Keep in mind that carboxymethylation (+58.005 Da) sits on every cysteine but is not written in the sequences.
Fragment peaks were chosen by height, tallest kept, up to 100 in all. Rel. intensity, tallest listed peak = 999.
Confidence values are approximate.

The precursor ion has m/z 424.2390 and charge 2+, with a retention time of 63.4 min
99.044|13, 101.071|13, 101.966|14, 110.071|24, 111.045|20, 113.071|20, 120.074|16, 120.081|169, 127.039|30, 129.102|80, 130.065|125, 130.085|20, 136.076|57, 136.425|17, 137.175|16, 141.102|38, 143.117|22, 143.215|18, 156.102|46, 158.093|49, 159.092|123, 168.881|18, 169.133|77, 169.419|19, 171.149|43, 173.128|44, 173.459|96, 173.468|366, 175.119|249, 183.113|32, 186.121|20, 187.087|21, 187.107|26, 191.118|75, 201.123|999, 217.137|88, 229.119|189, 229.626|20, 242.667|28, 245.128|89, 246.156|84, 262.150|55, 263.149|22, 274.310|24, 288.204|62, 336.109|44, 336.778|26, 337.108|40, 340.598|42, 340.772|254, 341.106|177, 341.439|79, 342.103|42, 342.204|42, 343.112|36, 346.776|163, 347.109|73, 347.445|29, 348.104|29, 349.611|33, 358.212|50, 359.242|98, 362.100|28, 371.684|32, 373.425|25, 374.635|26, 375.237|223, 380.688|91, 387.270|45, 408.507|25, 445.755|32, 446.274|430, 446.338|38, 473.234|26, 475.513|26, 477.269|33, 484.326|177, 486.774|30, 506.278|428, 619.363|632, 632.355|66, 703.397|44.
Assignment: DILMISR, high, 99%
Mods: none | Formula: C36H66N10O11S | Calculated monoisotopic mass: 846.4633 Da | Explained intensity: 41% | Cleavages seen: 5 of 6 | Stretches of unproven order: D1-I2
Assigned peaks: 158.093 y1-NH3 | 175.119 y1 | 201.123 a2 | 229.119 b2 | 245.128 y2-NH3 | 262.150 y2 | 342.204 b3 | 358.212 y3-NH3 | 375.237 y3 | 506.278 y4 | 619.363 y5

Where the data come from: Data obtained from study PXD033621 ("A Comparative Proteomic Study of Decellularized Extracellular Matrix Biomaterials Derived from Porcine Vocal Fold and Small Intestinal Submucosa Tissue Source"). Organism of origin: Sus scrofa. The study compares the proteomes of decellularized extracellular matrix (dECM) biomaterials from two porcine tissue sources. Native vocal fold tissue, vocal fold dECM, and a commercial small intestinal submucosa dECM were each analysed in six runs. Recorded for this sample: material: vocal fold; treatment: native (not decellularized). For digestion, trypsin was used. The instrument used was Orbitrap Fusion.